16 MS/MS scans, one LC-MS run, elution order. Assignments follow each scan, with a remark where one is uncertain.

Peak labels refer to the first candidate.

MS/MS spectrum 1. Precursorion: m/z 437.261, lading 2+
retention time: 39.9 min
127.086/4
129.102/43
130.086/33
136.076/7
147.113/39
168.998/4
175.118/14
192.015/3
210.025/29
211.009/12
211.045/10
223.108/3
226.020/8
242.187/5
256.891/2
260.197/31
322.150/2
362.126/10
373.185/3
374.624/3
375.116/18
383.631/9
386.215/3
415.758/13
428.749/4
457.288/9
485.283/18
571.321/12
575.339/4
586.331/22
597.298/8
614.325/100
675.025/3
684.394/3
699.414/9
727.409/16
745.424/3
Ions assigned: 147.113 y1 +K; 260.197 y2 +L; 575.339 y5 +SVE; 386.215 b3 +(carb)-VRS; 485.283 b4 +V; 614.325 b5 +E; 727.409 b6 +L; 129.102 y1-18; 130.086 y1-17; 242.187 y2-18; 597.298 b5-17; 457.288 a4; 586.331 a5; 699.414 a6; 428.749 prec-17(2+)
Candidate peptides:
  (carb)-VRSVELK - fairly confident, 90%
Mods: carbamylation on the N-terminus
Measured neutral mass: 872.507 Da

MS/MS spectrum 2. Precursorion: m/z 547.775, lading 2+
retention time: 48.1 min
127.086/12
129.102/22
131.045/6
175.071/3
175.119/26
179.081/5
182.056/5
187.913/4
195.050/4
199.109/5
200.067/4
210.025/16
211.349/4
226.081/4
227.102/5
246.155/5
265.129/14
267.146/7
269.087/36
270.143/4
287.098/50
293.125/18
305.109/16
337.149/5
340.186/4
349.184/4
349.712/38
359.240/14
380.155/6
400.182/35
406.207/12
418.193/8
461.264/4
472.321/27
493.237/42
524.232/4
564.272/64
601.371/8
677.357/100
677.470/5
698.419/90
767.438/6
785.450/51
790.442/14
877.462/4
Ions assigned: 175.119 y1 +R; 349.184 y3 +SS; 406.207 y4 +G; 493.237 y5 +S; 564.272 y6 +A; 677.357 y7 +L; 790.442 y8 +I; 131.045 b1 +(carb)-S; 305.109 b3 +SS; 418.193 b4 +I; 200.067 b2-18; 287.098 b3-18; 400.182 b4-18; 175.071 internal-SS
Candidate peptides:
  (carb)-SSSILASGSSR - fairly confident, 90%
Mods: carbamylation on the N-terminus
Measured neutral mass: 1093.535 Da

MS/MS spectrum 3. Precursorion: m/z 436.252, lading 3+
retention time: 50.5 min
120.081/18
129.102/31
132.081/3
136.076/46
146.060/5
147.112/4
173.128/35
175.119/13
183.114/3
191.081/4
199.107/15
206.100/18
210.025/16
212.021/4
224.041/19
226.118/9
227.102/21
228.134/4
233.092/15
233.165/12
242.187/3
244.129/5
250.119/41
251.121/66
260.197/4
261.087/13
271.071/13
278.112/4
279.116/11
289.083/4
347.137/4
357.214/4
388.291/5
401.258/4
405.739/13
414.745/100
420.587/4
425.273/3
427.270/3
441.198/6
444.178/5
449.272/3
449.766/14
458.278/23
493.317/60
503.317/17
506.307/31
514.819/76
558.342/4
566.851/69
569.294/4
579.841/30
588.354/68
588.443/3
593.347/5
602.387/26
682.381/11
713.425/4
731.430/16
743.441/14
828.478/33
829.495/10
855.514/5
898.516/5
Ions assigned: 175.119 y1 +R; 401.258 y6(2+); 458.278 y7(2+) +N; 514.819 y8(2+) +I; 588.354 y9(2+) +F; 279.116 b2 +MF; 898.516 y7-17; 449.272 y7-18(2+); 449.766 y7-17(2+); 506.307 y8-17(2+); 579.841 y9-17(2+); 251.121 a2; 120.081 imm. F
Candidate peptides:
  MFINSVK(carb)RLR - leaning, 70%
  none of these - doubtful, 30%
Measured neutral mass: 1305.734 Da

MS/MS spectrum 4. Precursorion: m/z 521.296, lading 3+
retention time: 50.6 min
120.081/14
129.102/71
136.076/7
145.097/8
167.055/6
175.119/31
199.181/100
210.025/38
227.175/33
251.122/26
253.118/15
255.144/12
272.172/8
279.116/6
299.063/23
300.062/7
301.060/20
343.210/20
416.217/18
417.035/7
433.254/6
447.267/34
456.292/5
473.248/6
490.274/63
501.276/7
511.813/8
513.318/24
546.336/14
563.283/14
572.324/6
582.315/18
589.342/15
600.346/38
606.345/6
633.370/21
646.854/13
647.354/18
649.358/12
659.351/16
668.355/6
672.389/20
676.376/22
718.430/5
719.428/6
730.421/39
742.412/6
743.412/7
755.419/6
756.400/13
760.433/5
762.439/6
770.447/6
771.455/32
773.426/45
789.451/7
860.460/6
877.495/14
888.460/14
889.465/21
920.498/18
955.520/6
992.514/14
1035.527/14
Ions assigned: 175.119 y1 +R; 433.254 y3 +SK(carb); 490.274 y4 +G; 589.342 y5 +V; 676.376 y6 +S; 773.426 y7 +P; 920.498 y8 +F; 1035.527 y9 +D; 582.315 y10(2+) +K; 668.355 y12(2+) +TA; 227.175 b2 +IL; 789.451 b7; 473.248 y4-17; 659.351 y6-17; 755.419 y7-18; 756.400 y7-17; 955.520 b9-18; 199.181 a2; 416.217 internal-TAKD; 120.081 imm. F
Candidate peptides:
  ILTAKDFPSVGSK(carb)R - tentative, 45%
  LLTAKDFPSVGSK(carb)R - tentative, 45%
Measured neutral mass: 1560.866 Da

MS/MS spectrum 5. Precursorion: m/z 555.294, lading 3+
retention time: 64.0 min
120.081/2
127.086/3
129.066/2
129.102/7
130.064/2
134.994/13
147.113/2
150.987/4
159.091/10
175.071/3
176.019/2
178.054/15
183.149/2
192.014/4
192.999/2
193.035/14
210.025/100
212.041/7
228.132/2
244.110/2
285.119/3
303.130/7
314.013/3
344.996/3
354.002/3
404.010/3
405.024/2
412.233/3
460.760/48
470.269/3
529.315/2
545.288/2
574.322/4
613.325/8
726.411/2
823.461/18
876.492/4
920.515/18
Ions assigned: 613.325 y5; 726.411 y6 +I; 823.461 y7 +P; 412.233 y7(2+); 920.515 y8 +P; 460.760 y8(2+); 175.071 b2 +SS; 303.130 b3 +Q; 545.288 y9-17(2+); 285.119 b3-18; 159.091 imm. W
Candidate peptides:
  SSQVVGWPPIGLHRM - fairly confident, 90%
Mods: none
Measured neutral mass: 1662.860 Da

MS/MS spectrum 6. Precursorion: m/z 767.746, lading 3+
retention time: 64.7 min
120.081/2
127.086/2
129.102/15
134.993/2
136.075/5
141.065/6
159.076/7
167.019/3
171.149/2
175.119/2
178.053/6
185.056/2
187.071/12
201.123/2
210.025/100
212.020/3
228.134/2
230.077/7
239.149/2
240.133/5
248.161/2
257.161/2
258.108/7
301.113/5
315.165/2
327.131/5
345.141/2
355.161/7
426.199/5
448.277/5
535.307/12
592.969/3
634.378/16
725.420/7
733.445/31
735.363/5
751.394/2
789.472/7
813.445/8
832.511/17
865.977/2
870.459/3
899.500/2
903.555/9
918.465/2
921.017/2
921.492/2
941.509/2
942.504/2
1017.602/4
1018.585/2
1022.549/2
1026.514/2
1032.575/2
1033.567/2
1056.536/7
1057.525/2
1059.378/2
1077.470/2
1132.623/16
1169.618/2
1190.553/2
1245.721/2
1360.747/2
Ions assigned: 248.161 y2 +TK; 448.277 y4 +SL; 535.307 y5 +S; 634.378 y6 +V; 733.445 y7 +V; 832.511 y8 +V; 903.555 y9 +A; 1017.602 y10 +N; 1132.623 y11 +N(deam); 1245.721 y12 +L; 1360.747 y13 +D; 187.071 b2 +AD; 258.108 b3 +A; 345.141 b4 +S; 813.445 b8; 941.509 b9 +Q; 1056.536 b10 +D; 1169.618 b11 +L; 735.363 b14(2+) +N(deam)NA; 129.102 y1-18; 921.017 y17-17(2+); 327.131 b4-18; 426.199 b5-18; 918.465 b18-18(2+); 159.076 a2; 201.123 internal-SL; 228.134 internal-VQ; 230.077 internal-N(deam)N; 257.161 internal-QK; 301.113 internal-N(deam)NA; 315.165 internal-SVQ
Candidate peptides:
  ADASVQKLQDLN(deam)NAVVVSSLTK - tentative, 50%
  ADASVQKLQDLNN(deam)AVVVSSLTK - tentative, 45%
Measured neutral mass: 2300.216 Da

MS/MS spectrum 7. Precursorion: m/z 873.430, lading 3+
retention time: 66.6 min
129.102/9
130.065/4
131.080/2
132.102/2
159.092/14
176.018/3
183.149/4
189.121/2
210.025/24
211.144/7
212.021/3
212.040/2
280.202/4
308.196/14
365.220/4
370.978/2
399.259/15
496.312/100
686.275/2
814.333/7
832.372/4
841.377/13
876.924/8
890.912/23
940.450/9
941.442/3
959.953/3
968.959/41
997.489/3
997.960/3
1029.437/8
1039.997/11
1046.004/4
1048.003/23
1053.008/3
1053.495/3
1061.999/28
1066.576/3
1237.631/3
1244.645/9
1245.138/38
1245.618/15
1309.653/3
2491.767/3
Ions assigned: 132.102 y1 +L; 189.121 y2 +G; 399.259 y4 +PI; 496.312 y5 +P; 686.275 b7; 814.333 b8 +Q; 841.377 b17(2+); 890.912 b18(2+) +V; 940.450 b19(2+) +V; 968.959 b20(2+) +G; 1061.999 b21(2+) +W; 832.372 b17-18(2+); 959.953 b20-18(2+); 1053.495 b21-17(2+); 131.080 a2; 1309.653 prec(2+); 183.149 internal-PI-28; 211.144 internal-PI; 308.196 internal-PPI; 365.220 internal-PPIG; 159.092 imm. W
Candidate peptides:
  SAESSSHQGASPPRSSQVVGWPPIGL - fairly confident, 90%
Mods: none
Measured neutral mass: 2617.268 Da

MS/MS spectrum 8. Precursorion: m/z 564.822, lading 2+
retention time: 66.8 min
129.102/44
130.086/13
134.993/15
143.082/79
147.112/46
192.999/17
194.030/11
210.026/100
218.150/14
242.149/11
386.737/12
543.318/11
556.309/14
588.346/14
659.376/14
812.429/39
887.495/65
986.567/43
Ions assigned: 147.112 y1 +K; 218.150 y2 +A; 588.346 y5 +RDV; 659.376 y6 +A; 386.737 y7(2+) +L; 887.495 y8 +D; 986.567 y9 +V; 143.082 b1 +(carb)-V; 242.149 b2 +V; 812.429 b7; 129.102 y1-18; 130.086 y1-17; 556.309 prec-17(2+)
Candidate peptides:
  (carb)-VVDLARDVAK - fairly confident, 85%
  none of these - doubtful, 15%
Mods: carbamylation on the N-terminus
Measured neutral mass: 1127.629 Da

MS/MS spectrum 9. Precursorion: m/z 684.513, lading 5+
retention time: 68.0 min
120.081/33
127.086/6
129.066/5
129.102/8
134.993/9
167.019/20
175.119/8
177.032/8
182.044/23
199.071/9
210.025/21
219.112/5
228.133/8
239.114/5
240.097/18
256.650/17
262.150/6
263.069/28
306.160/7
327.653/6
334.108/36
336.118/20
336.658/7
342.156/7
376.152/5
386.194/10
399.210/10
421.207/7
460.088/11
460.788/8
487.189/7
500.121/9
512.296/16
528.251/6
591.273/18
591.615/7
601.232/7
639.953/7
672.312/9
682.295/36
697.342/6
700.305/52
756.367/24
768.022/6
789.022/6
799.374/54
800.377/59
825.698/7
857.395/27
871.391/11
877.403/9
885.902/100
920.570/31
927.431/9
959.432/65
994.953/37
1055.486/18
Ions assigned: 175.119 y1 +R; 262.150 y2 +S; 399.210 y3 +H; 512.296 y4 +L; 256.650 y4(2+); 756.367 y6 +ED; 871.391 y7 +D; 800.377 y13(2+); 857.395 y14(2+) +N; 885.902 y15(2+) +G; 959.432 y16(2+) +F; 639.953 y16(3+); 994.953 y17(2+) +A; 342.156 b3 +GFH; 601.232 b6 +GDS; 700.305 b7 +V; 799.374 b8 +V; 927.431 b9 +Q; 1055.486 b10 +Q; 528.251 b10(2+); 877.403 y15-17(2+); 682.295 b7-18; 672.312 a7; 219.112 internal-AF; 228.133 internal-VQ; 263.069 internal-DM(ox); 334.108 internal-DM(ox)A; 376.152 internal-IDM(ox); 120.081 imm. F
Candidate peptides:
  GFHGDSVVQQIDM(ox)AFGNSN(deam)RQEIDEDLHSR - leaning, 75%
  GFHGDSVVQQIDM(ox)AFGN(deam)SNRQEIDEDLHSR - doubtful, 10%
  GFHGDSVVQQIDM(ox)AFGNSNRQ(deam)EIDEDLHSR - doubtful, 10%
Measured neutral mass: 3417.529 Da

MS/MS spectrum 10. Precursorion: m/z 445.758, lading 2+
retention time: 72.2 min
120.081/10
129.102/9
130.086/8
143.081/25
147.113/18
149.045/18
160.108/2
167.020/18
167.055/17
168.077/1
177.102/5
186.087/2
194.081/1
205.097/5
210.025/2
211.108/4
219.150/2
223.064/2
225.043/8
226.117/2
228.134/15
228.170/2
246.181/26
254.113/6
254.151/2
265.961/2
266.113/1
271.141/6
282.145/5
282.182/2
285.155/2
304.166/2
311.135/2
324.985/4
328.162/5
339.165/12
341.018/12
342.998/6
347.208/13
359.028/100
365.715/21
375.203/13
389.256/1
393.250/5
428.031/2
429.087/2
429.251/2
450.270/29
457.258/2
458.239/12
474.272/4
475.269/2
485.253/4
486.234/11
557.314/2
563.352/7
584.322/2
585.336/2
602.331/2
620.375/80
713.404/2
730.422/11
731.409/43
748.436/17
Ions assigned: 147.113 y1 +K; 246.181 y2 +V; 393.250 y3 +F; 450.270 y4 +G; 563.352 y5 +L; 282.182 y5(2+); 620.375 y6 +G; 748.436 y7 +Q; 143.081 b1 +(carb)-V; 271.141 b2 +Q; 328.162 b3 +G; 129.102 y1-18; 130.086 y1-17; 228.170 y2-18; 731.409 y7-17; 254.113 b2-17; 311.135 b3-17; 177.102 internal-GF-28; 186.087 internal-QG; 205.097 internal-GF; 228.134 internal-GLG; 304.166 internal-GFV; 375.203 internal-GLGF; 120.081 imm. F
Candidate peptides:
  (carb)-VQGLGFVK - fairly confident, 85%
  none of these - doubtful, 15%
Mods: carbamylation on the N-terminus
Measured neutral mass: 889.501 Da

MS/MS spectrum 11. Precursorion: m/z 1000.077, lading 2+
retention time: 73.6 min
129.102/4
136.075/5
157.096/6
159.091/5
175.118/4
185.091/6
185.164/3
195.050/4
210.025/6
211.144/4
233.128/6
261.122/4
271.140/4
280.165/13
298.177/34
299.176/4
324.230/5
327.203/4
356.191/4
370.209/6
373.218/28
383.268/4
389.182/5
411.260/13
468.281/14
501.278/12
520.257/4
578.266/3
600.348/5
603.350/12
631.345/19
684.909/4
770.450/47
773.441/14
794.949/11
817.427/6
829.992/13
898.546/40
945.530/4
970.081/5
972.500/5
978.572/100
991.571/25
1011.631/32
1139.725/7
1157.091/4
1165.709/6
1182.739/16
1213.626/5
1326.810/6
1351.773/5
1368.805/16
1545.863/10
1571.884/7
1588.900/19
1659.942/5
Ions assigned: 175.118 y1 +R; 373.218 y3 +PT; 501.278 y4 +Q; 600.348 y5 +V; 770.450 y7 +GL; 898.546 y8 +K; 1011.631 y9 +I; 1182.739 y10 +K(carb); 1368.805 y11 +W; 684.909 y11(2+); 1588.900 y13 +GY; 794.949 y13(2+); 185.091 b2 +SP; 298.177 b3 +I; 411.260 b4 +L; 468.281 b5 +G; 631.345 b6 +Y; 817.427 b7 +W; 356.191 y3-17; 1165.709 y10-17; 1351.773 y11-17; 1571.884 y13-17; 280.165 b3-18; 157.096 a2; 383.268 a4; 603.350 a6; 991.571 prec-17(2+); 211.144 internal-PI; 324.230 internal-PIL; 520.257 internal-LGYW; 136.075 imm. Y; 159.091 imm. W
Candidate peptides:
  SPILGYWK(carb)IKGLVQPTR - fairly confident, 90%
Mods: carbamylation on K8
Measured neutral mass: 1998.139 Da

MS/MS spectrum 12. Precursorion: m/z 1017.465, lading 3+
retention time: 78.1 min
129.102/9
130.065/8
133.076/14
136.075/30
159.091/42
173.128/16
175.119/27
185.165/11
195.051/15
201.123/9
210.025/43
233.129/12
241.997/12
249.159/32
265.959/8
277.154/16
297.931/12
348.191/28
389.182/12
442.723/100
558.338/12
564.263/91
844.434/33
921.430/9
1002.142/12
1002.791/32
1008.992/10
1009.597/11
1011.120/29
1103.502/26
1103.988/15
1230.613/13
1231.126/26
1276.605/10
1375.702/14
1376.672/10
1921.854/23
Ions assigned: 175.119 y1 +R; 442.723 y7(2+); 564.263 y9(2+) +QD; 201.123 b2 +TV; 844.434 b8; 1276.605 b12; 1375.702 b13 +V; 173.128 a2; 1011.120 prec-18(3+); 159.091 imm. W
Candidate peptides:
  TVAGPRFDMPGFVWN(deam)MDQDSTMRFSR selected as M+1 - tentative, 45%
  TVAGPRFDMPGFVWNMDQDSTMRFSR selected as M+2 - tentative, 40%
  none of these - doubtful, 15%
Measured neutral mass: 3049.373 Da (M+1 peak)

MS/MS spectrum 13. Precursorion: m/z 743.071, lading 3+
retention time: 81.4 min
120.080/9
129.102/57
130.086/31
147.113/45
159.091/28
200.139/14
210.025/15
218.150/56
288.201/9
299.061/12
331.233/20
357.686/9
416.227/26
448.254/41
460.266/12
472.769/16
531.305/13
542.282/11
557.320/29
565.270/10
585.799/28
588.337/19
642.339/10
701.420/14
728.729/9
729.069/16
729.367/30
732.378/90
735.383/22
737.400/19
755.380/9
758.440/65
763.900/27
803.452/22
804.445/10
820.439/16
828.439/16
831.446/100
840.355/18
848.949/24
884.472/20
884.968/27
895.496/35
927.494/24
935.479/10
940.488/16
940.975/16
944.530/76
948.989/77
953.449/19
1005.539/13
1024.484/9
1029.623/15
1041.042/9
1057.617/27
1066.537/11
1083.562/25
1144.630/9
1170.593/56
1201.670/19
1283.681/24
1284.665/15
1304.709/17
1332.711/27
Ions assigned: 147.113 y1 +K; 218.150 y2 +A; 331.233 y3 +I; 588.337 y6 +GAE; 701.420 y7 +L; 758.440 y8 +G; 895.496 y9 +H; 448.254 y9(2+); 1083.562 y11 +GM; 542.282 y11(2+); 1170.593 y12 +S; 585.799 y12(2+); 1283.681 y13 +I; 642.339 y13(2+); 460.266 b3 +(carb)-RLF; 531.305 b4 +A; 732.378 b6 +SN; 831.446 b7 +V; 416.227 b7(2+); 944.530 b8 +L; 472.769 b8(2+); 1057.617 b9 +I; 1144.630 b10 +S; 1201.670 b11 +G; 1332.711 b12 +M; 735.383 b13(2+) +H; 763.900 b14(2+) +G; 820.439 b15(2+) +L; 848.949 b16(2+) +G; 884.472 b17(2+) +A; 948.989 b18(2+) +E; 1005.539 b19(2+) +I; 1041.042 b20(2+) +A; 129.102 y1-18; 130.086 y1-17; 200.139 y2-18; 1066.537 y11-17; 357.686 b6-18(2+); 927.494 b8-17; 755.380 b14-17(2+); 940.488 b18-17(2+); 803.452 a7; 1029.623 a9; 1304.709 a12; 737.400 prec-17(3+); 120.080 imm. F; 884.968 b17(2+) iso1
Candidate peptides:
  (carb)-RLFASNVLISGMHGLGAEIAK - doubtful, 30%
  none of these - leaning, 70%
Measured neutral mass: 2226.191 Da

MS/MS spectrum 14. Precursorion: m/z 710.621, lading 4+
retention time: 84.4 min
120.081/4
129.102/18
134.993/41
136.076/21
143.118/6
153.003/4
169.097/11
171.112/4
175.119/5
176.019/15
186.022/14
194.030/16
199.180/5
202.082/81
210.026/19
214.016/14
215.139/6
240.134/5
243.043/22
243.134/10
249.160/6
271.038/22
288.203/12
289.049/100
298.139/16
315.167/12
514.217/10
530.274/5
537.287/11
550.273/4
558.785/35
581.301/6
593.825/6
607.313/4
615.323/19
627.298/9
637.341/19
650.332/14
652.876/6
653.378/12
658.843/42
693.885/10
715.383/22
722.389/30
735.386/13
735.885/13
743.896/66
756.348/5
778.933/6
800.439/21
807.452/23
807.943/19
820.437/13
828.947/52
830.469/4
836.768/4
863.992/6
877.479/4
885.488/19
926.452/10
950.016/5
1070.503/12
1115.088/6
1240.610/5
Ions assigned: 175.119 y1 +R; 530.274 y9(2+); 558.785 y10(2+) +G; 615.323 y11(2+) +L; 658.843 y12(2+) +S; 715.383 y13(2+) +L; 743.896 y14(2+) +G; 800.439 y15(2+) +L; 828.947 y16(2+) +G; 885.488 y17(2+) +L; 950.016 y18(2+) +E; 202.082 b2 +SN; 315.167 b3 +L; 1070.503 b10; 1240.610 b12 +LG; 550.273 y10-17(2+); 650.332 y12-17(2+); 735.386 y14-17(2+); 820.437 y16-17(2+); 298.139 b3-17; 143.118 internal-LG-28; 169.097 internal-PA; 171.112 internal-LG; 215.139 internal-EL-28; 243.134 internal-EL; 514.217 internal-PAESE; 627.298 internal-PAESEL; 735.885 y14-17(2+) iso1
Candidate peptides:
  SNLPAESELELGLGLSLGGGAWK(carb)ERGR - leaning, 75%
  none of these - doubtful, 25%
Measured neutral mass: 2838.455 Da

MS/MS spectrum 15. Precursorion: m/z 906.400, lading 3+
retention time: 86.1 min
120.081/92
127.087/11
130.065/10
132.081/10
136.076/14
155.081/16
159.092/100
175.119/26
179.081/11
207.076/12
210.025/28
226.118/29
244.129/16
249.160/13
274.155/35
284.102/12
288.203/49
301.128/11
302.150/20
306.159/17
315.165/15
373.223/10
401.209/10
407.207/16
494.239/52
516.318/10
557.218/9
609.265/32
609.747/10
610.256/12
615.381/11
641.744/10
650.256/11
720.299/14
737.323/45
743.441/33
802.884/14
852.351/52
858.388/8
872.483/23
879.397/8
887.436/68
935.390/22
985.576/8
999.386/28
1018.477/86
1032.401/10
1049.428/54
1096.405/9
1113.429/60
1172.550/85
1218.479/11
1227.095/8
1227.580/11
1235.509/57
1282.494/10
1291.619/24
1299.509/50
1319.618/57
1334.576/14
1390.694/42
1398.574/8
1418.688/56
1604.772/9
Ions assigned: 175.119 y1 +R; 306.159 y2 +M; 407.207 y3 +T; 494.239 y4 +S; 609.265 y5 +D; 737.323 y6 +Q; 852.351 y7 +D; 999.386 y8 +M(ox); 1113.429 y9 +N; 557.218 y9(2+); 1299.509 y10 +W; 650.256 y10(2+); 1398.574 y11 +V; 858.388 y22(3+); 244.129 b2 +(carb)-TV; 315.165 b3 +A; 887.436 b8; 1018.477 b9 +M; 1172.550 b11 +PG; 1319.618 b12 +F; 1418.688 b13 +V; 1604.772 b14 +W; 802.884 b14(2+); 720.299 y6-17; 935.390 y8-64; 1049.428 y9-64; 1096.405 y9-17; 1235.509 y10-64; 641.744 y10-17(2+); 1334.576 y11-64; 226.118 b2-18; 1291.619 a12; 1390.694 a13; 127.087 internal-GP-28; 155.081 internal-GP; 301.128 internal-WN; 302.150 internal-PGF; 120.081 imm. F; 159.092 imm. W
Candidate peptides:
  (carb)-TVAGPRFDMPGFVWNM(ox)DQDSTMR - leaning, 80%
  none of these - doubtful, 20%
Measured neutral mass: 2716.178 Da

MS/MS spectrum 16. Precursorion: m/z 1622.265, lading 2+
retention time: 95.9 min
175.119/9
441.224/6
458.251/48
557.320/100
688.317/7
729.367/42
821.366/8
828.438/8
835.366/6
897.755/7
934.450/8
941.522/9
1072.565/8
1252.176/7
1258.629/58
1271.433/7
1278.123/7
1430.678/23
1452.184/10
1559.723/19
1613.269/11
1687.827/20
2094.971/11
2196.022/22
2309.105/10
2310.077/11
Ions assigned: 175.119 y1 +R; 458.251 y3 +PW; 557.320 y4 +V; 729.367 y6 +GD; 828.438 y7 +V; 941.522 y8 +L; 1072.565 y9 +M; 1258.629 y10 +W; 1430.678 y12 +GD; 1559.723 y13 +E; 1687.827 y14 +K; 2094.971 y17 +YED; 2196.022 y18 +T; 2309.105 y19 +L; 1278.123 y21(2+) +FV; 688.317 b7; 934.450 b9 +FV; 441.224 y3-17; 1613.269 prec-17(2+)
Candidate peptides:
  LLDGSSDFVLTYEDKEGDWMLVGDVPWR selected as M+1 - confident, 99%
Mods: none
Measured neutral mass: 3242.515 Da (M+1 peak)

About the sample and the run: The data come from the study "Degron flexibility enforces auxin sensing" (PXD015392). The sample originates from Arabidopsis thaliana. Enzymatic digestion was performed using trypsin. Tandem mass spectra were obtained on Q Exactive Plus.